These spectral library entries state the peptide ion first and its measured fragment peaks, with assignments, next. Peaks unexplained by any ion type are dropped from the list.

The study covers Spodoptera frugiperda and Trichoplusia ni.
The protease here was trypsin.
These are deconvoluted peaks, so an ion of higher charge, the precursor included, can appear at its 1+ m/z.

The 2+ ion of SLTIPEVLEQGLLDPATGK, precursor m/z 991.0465
129.102 | 107 "y1-18";
173.129 | 1455 "a2";
199.108 | 563 "internal PE-28";
201.124 | 2568 "b2";
204.134 | 565 "y2";
227.103 | 1882 "internal PE";
274.175 | 163 "a3";
284.161 | 8022 "b3-18";
302.171 | 5327 "b3";
305.183 | 1265 "y3";
326.171 | 2496 "internal PEV";
397.244 | 1600 "b4-18";
439.259 | 823 "internal IPEV";
455.264 | 458 "y5-18";
473.272 | 7891 "y5";
568.302 | 954 "internal PEVLE";
588.299 | 1415 "y6";
623.344 | 163 "b6-18";
696.356 | 837 "internal PEVLEQ";
701.385 | 713 "y7";
871.488 | 2147 "y9";
981.536 | 248 "y10-18";
999.544 | 1580 "y10";
1128.599 | 1117 "y11";
1241.670 | 1681 "y12";
1340.744 | 1199 "y13";
1469.787 | 183 "y14";
1566.838 | 10000 "y15"
Assignment confidence: secure

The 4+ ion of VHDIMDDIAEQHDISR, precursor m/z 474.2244
173.092 | 3333 "internal AE-28";
173.128 | 253 "internal IS-28";
175.119 | 946 "y1";
185.129 | 115 "internal IA";
201.089 | 555 "internal AE";
201.123 | 862 "internal IS";
229.120 | 270 "internal DI";
231.060 | 321 "internal DD";
237.135 | 1556 "b2";
245.128 | 165 "y2-17";
253.093 | 504 "internal HD";
258.109 | 138 "internal EQ";
262.152 | 538 "y2";
344.146 | 220 "internal DDI";
352.161 | 3750 "b3";
366.179 | 468 "internal HDI";
369.187 | 1163 "y6-18(2+)";
375.236 | 1433 "y3";
437.253 | 501 "a4";
465.247 | 3347 "b4";
469.229 | 101 "y8-18(2+)";
490.263 | 2421 "y4";
583.286 | 113 "y10-18(2+)";
596.285 | 1122 "b5";
627.322 | 4614 "y5";
640.796 | 101 "y11-18(2+)";
711.315 | 415 "b6";
737.373 | 135 "y6-18";
738.358 | 2732 "y6-17";
755.380 | 2407 "y6";
808.334 | 233 "b7-18";
826.340 | 4011 "b7";
866.411 | 1821 "y7-18";
884.423 | 2142 "y7";
938.433 | 519 "y8-17";
955.459 | 10000 "y8";
1068.546 | 801 "y9";
1183.571 | 776 "y10";
1298.606 | 580 "y11"
Assignment confidence: secure

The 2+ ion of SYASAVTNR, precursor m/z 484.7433
136.076 | 2464 "Imm-Y";
175.119 | 1504 "y1";
223.108 | 10000 "a2";
251.103 | 4500 "b2";
258.144 | 537 "internal SAV";
322.139 | 666 "b3";
489.279 | 1548 "y4";
560.318 | 2486 "y5";
647.346 | 6495 "y6";
718.384 | 9733 "y7"
Assignment confidence: secure